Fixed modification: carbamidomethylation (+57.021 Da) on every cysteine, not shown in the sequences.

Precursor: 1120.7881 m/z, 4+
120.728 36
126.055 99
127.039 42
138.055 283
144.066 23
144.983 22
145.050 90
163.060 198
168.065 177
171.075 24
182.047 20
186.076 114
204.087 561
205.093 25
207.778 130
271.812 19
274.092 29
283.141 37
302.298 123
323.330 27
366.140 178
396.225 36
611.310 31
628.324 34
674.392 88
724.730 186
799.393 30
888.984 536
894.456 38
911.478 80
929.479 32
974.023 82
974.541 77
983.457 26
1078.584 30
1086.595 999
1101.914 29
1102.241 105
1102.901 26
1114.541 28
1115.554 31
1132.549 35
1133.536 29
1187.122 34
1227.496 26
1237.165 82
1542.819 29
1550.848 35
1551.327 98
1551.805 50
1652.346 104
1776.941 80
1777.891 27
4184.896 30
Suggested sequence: unidentified
Observed mass: 4479.123 Da

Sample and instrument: The sample was sourced from Homo sapiens. The sample: material: sural nerve. The protein sample was treated with trypsin for digestion. Mass spectrometer: Q Exactive HF. Fragmentation method: HCD.